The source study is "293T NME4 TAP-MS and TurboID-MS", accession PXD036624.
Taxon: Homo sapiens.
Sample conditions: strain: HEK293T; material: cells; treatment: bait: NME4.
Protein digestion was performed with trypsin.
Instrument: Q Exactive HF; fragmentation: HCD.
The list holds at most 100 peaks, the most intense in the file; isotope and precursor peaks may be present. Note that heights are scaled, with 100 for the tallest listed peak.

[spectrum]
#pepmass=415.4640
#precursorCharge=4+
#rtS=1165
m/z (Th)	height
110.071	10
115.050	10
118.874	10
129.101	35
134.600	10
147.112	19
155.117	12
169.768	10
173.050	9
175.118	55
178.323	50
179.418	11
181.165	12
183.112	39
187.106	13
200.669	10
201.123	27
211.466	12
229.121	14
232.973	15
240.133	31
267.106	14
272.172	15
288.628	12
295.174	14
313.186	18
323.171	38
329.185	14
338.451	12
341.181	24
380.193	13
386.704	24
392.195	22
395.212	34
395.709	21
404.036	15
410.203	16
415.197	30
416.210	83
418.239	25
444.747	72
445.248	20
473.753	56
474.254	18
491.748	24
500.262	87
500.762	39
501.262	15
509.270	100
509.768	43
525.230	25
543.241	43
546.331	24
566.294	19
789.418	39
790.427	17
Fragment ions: y1 +R at 175.118; y3 +KD at 418.239; y4 +K at 546.331; y6 +NE at 789.418; y6^2 at 395.212; y7^2 +V at 444.747; y8^2 +E at 509.270; b2 +(+26)-VG at 183.112; b3 +G at 240.133; b4 +T at 341.181; b6 +SD at 543.241; y5-H2O^2 at 329.185; y6-NH3^2 at 386.704; y8-H2O^2 at 500.262; b4-H2O at 323.171; b5-H2O at 410.203; b6-H2O at 525.230; a2 at 155.117; a4 at 313.186; int(GG) at 115.050; int(EKKD) at 501.262; y7^2 iso1 at 445.248; y8-H2O^2 iso1 at 500.762; y8^2 iso1 at 509.768; y6 iso1 at 790.427
Assignment: (+26)-VGGTSDVEVNEKKDR
Chance of being right: 85%
Modified residues: an acetaldehyde adduct on the N-terminus; Calculated monoisotopic mass: 1657.8271 Da; Matched intensity: 58%; Backbone bonds with an ion: 10 of 14; Protein's organism: Homo sapiens; Precursor neutral mass: 1657.827 Da